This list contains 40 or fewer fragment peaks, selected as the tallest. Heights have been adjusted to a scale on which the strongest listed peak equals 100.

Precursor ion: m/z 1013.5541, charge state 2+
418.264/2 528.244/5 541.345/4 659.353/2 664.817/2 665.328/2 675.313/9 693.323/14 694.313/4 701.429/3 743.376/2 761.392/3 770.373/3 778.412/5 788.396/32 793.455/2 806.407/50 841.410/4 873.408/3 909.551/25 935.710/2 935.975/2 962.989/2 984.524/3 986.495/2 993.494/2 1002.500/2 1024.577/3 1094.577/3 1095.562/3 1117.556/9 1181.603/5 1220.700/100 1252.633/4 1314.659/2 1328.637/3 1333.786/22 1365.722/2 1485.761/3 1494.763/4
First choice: YWETLLPVDPGTLGPVLR - 0.90
Calculated monoisotopic mass: 2025.0935 Da; Precursor mass error: +0.1 ppm; Matched intensity: 79%; Cleavages seen: 5 of 17
Assigned peaks: 541.345 = y5, 665.328 = a5, 675.313 = b5-H2O, 693.323 = b5, 778.412 = a6, 788.396 = b6-H2O, 806.407 = b6, 909.551 = y9, 984.524 = b8-H2O, 1024.577 = y10, 1117.556 = b9, 1220.700 = y12, 1333.786 = y13, 1485.761 = b13

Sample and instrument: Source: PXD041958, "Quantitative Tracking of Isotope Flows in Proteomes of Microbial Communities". Experimental condition: organism: acid mine drainage microbial community; material: biofilm; time: time point 0; setting: laboratory bioreactor, 40 °C, aerobic. Digest: trypsin. Instrument: LTQ Orbitrap Velos, CID.